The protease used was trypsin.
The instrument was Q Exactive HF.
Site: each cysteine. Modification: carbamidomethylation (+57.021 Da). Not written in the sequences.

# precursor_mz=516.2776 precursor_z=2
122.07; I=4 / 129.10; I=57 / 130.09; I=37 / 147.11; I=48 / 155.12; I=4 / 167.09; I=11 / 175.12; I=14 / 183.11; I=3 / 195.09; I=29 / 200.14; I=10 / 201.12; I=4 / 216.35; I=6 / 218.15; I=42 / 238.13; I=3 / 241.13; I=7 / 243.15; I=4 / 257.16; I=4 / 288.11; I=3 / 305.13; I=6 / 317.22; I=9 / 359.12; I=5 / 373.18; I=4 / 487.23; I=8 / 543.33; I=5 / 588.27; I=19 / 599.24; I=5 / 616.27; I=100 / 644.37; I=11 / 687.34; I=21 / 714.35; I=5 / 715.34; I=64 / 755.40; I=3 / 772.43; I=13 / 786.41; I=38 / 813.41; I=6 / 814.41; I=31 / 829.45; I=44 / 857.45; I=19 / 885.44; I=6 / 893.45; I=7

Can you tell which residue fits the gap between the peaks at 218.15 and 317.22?
The step is 99.07; valine (V) has residue mass 99.07 and matches it.

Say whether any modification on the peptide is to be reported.
Modifications to report: none.

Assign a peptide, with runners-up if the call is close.
TRDNEVVAK, 99%

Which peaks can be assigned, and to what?
129.10,y1-H2O
130.09,y1-NH3
147.11,y1
200.14,y2-H2O
201.12,y2-NH3
218.15,y2
241.13,b2-NH3
317.22,y3
359.12,internal DNE
373.18,b3
487.23,b4
588.27,a5
599.24,b5-NH3
616.27,b5
687.34,a6
715.34,b6
786.41,a7
814.41,b7
857.45,a8
885.44,b8

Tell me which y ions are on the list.
y1, y2 and y3.

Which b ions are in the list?
b3, b4, b5, b6, b7 and b8.

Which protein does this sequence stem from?
Large ribosomal subunit protein bL17 (rplQ, B4F1L0, Proteus mirabilis), residues 70 to 78.